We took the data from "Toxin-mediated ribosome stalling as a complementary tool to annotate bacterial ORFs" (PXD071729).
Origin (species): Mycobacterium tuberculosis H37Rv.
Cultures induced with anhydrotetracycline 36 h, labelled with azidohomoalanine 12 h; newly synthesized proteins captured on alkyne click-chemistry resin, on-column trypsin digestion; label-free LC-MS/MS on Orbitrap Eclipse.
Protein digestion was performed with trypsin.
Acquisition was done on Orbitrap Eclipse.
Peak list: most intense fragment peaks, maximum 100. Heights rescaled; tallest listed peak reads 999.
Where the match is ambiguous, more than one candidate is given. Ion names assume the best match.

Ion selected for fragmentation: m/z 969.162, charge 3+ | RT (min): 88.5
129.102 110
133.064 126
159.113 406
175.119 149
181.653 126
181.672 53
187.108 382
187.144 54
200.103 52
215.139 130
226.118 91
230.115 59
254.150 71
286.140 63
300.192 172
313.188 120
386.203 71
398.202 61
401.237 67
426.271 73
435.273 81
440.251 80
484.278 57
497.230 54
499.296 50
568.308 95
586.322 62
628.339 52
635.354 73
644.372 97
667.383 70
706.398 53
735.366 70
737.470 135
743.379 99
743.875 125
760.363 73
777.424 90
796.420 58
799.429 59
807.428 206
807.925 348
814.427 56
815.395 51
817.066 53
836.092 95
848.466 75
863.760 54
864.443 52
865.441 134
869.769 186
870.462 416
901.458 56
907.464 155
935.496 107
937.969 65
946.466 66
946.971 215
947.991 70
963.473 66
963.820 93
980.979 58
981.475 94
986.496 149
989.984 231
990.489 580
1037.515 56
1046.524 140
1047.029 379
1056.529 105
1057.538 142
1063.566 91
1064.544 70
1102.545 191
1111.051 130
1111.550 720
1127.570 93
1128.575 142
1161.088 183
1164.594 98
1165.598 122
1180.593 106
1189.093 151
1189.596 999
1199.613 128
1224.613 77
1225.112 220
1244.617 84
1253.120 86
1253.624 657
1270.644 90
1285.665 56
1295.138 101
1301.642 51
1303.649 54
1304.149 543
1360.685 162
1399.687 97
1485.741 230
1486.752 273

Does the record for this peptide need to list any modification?
No modification to report.

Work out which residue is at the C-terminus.
Arginine [R].

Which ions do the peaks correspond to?
175.119 y1, 435.273 y3, 635.354 y5, 706.398 y6, 777.424 y7, 848.466 y8, 935.496 y9, 1063.566 y10, 1164.594 y11, 1301.642 y12, 1485.741 y14, 743.379 y14^2, 807.428 y15^2, 946.466 y17^2, 989.984 y18^2, 1046.524 y19^2, 1111.051 y20^2, 1189.093 y22^2, 1224.613 y23^2, 1253.120 y24^2, 1303.649 y25^2, 187.108 b2, 300.192 b3, 401.237 b4, 586.322 b7, 814.427 b9, 937.969 y17-NH3^2, 980.979 y18-H2O^2, 981.475 y18-NH3^2, 1037.515 y19-H2O^2, 1102.545 y20-NH3^2, 1180.593 y22-NH3^2, 1244.617 y24-NH3^2, 1295.138 y25-NH3^2, 440.251 b5-H2O, 568.308 b7-H2O, 667.383 b8-H2O, 796.420 b9-H2O, 1056.529 b21-NH3^2, 1127.570 b23-NH3^2, 159.113 a2, 963.473 precursor-NH3^3, 230.115 int TGA, 286.140 int GVE, 313.188 int KPS, 743.875 y14^2 iso1, 807.925 y15^2 iso1, 1165.598 y11 iso1, 1225.112 y23^2 iso1, 1486.752 y14 iso1

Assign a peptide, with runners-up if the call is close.
SVLTGAGVEISYDKPSHTQSAAAAEFLR, 0.99

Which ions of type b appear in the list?
b2, b3, b4, b7 and b9.

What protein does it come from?
Probable acyl-CoA dehydrogenase FadE23 (fadE23, P95186), residues 275 to 302.

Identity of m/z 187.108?
m/z 187.108 is due to b2, that is, the first 2 residues (SV), charge 1+.